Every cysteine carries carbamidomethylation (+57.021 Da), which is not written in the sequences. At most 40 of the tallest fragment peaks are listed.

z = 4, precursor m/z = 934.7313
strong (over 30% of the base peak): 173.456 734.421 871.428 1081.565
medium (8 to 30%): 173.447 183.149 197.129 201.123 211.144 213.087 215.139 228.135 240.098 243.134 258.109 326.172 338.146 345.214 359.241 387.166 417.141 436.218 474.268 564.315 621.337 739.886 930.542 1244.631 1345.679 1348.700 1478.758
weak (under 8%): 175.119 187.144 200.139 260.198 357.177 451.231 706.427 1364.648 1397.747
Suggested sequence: EAHLLGIPVFAM(+15.99)IDTNVDPDLITYPIPANDDAIR [90%]
Precursor error: +2.5 ppm
Share of listed intensity explained: 66%
Bond coverage: 13 of 33
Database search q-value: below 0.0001
Species: Fusobacterium nucleatum
Measured neutral mass: 3734.896 Da
Annotated peaks:
175.119	y(1)
183.149	int(IP-CO)
187.144	int(IT-CO)
197.129	int(PV)
211.144	int(IP)
213.087	int(DP)
215.139	int(IT)
326.172	int(PDL)
338.146	b(3)
359.241	y(3)
436.218	y(8)^2
451.231	b(4)
474.268	y(4)
564.315	b(5)
621.337	b(6)
706.427	a(7)
734.421	b(7)
871.428	y(8)
930.542	b(9)
1081.565	y(10)
1244.631	y(11)
1345.679	y(12)

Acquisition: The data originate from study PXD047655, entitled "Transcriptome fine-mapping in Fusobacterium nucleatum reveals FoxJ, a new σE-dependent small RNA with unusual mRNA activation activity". Taxonomy: Fusobacterium nucleatum subsp. nucleatum ATCC 23726. Sample conditions: strain: ATCC 23726; material: cells; genome: NZ_CP028109.1. Proteolytic enzyme: trypsin. Peptides were fragmented with HCD and the spectra were recorded on Orbitrap Fusion.